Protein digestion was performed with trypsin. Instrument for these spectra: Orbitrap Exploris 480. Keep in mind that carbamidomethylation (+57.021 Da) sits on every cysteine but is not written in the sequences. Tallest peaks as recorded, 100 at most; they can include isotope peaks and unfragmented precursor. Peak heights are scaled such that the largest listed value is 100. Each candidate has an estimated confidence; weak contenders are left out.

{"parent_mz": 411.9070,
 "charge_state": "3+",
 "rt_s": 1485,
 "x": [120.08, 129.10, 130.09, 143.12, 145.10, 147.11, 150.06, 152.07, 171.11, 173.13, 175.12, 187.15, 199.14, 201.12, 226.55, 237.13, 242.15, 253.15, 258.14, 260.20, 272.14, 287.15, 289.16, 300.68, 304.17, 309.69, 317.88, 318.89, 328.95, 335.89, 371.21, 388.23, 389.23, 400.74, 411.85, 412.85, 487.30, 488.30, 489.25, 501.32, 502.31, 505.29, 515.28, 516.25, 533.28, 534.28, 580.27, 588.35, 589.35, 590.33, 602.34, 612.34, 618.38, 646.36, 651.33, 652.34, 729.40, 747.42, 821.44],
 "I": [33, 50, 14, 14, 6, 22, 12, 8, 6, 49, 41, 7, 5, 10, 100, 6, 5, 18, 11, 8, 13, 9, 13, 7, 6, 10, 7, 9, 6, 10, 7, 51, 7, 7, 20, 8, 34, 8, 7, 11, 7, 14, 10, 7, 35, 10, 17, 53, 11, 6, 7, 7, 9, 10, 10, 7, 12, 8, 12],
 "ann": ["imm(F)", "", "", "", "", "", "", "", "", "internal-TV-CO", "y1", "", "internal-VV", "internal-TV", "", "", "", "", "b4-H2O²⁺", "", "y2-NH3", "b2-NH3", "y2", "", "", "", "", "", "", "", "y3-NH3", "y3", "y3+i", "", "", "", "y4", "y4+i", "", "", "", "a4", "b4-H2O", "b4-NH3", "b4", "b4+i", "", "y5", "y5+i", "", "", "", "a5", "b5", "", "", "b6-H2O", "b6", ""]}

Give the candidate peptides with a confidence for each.
1. FRQTLTVVNR (very strong)

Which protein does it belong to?
Cytochrome P450 (FOMPIDRAFT_1033094, S8DQQ5, Fomitopsis schrenkii), residues 254 to 263.